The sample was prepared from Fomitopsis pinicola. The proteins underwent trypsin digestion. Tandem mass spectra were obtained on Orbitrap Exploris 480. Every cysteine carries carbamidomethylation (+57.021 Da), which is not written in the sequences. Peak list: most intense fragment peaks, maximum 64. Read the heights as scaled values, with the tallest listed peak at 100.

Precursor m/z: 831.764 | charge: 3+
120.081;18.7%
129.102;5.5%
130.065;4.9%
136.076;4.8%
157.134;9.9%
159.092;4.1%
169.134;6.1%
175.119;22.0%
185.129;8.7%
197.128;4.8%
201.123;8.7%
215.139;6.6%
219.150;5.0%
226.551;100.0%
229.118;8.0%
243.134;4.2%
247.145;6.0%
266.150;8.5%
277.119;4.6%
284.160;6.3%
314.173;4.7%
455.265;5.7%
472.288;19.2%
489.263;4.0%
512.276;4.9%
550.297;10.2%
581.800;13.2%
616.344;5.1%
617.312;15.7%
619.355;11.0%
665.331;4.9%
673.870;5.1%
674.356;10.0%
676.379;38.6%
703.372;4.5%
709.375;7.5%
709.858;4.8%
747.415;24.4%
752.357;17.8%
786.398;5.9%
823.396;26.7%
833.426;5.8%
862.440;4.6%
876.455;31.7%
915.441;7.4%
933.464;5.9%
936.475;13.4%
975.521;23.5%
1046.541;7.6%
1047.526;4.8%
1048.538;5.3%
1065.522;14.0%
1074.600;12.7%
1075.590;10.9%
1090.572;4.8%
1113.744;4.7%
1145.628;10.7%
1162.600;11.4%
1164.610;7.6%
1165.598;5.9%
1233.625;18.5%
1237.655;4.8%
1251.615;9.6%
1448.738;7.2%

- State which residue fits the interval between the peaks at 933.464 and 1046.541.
  gap=113.077; residue=leucine or isoleucine (L/I); residue mass=113.084

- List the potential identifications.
  AIFEELTEIPVSVELASDFLDR
Assignment confidence: 99%

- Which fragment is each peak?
  823.396  y7
175.119  y1
120.081  immonium F
1233.625  y11-H2O
752.357  y6
617.312  y11-H2O++
1065.522  y9
936.475  y8
550.297  y4
157.134  a2
1251.615  y11
185.129  b2
266.150  PVS-H2O internal
1164.610  y10
1046.541  b9
915.441  b8-H2O
284.160  PVS internal
933.464  b8
786.398  b7-H2O
1048.538  y9-H2O isotope
665.331  y5
1047.526  y9-H2O
314.173  ELA internal
703.372  b6